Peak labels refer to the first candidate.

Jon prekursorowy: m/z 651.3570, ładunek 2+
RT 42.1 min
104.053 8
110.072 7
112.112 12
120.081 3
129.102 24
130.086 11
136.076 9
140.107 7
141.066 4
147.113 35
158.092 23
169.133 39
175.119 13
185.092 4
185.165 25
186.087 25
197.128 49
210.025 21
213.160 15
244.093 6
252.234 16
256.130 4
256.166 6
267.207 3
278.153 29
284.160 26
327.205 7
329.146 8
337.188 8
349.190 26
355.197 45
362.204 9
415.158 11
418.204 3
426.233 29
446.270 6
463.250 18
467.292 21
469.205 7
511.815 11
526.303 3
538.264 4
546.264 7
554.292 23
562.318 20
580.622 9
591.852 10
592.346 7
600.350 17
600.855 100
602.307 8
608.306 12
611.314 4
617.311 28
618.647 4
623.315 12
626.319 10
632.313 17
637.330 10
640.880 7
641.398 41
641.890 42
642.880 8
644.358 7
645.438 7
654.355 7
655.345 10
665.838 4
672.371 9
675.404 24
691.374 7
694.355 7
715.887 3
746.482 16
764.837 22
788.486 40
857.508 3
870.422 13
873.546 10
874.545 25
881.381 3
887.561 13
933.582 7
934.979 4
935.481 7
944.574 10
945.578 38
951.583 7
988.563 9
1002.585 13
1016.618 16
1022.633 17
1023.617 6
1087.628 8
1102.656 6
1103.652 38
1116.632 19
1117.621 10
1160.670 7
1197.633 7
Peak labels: 129.10 (y1-H2O), 130.09 (y1-NH3), 147.11 (y1), 158.09 (a2), 186.09 (b2), 362.20 (y4), 415.16 (b4), 463.25 (y5), 562.32 (y6), 675.40 (y7), 788.49 (y8), 887.56 (y9), 1002.59 (y10), 1116.63 (y11)
Interpretation: NANDVLIVTGSAK
Certainty: confident, 99%
Modified residues: none
Calculated monoisotopic mass: 1300.6987 Da
Intensity explained: 19%
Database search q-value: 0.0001
Protein: Slr1258 protein (slr1258, P73798)
Measured neutral mass: 1300.699 Da
Stretches of unproven order: N1-A2, G10-A12

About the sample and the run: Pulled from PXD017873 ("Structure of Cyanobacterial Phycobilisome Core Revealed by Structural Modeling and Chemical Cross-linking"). Biological source: Synechocystis sp. PCC 6803 substr. GT-S. Conditions of this sample: treatment: BS3 chemical cross-linking. The peptides result from digestion with trypsin. The instrument was Q Exactive HF.